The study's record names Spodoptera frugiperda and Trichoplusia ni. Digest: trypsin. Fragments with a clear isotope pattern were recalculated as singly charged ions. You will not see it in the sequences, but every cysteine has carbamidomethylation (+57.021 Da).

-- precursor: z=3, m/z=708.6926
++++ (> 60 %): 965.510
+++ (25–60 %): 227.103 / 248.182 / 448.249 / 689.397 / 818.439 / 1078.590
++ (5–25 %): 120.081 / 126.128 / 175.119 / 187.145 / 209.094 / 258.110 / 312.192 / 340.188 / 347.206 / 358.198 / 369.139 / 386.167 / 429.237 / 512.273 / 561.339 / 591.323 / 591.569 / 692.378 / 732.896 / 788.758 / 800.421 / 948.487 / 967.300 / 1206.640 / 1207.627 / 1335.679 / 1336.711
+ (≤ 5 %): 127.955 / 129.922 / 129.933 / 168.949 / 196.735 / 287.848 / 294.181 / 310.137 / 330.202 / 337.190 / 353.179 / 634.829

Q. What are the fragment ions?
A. 120.081 [imm(F)]; 175.119 [y1]; 227.103 [b2-H2O]; 258.110 [int. QE]; 330.202 [a3]; 340.188 [b3-H2O]; 347.206 [y3]; 358.198 [b3]; 386.167 [int. QEQ]; 429.237 [b4]; 448.249 [y4]; 512.273 [b5-H2O]; 561.339 [y5]; 689.397 [y6]; 800.421 [y7-H2O]; 818.439 [y7]; 948.487 [y8-NH3]; 965.510 [y8]; 1078.590 [y9]; 1206.640 [y10]; 1335.679 [y11]

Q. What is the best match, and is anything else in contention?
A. (ac)-TTIATMQEQLFEQLTTAR
Confidence in the match: confident

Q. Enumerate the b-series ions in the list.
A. b3 and b4.

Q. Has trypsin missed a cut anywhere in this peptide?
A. There are none.

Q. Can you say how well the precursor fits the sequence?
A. Referenced to the computed m/z of 708.6929, the error is -0.4 ppm.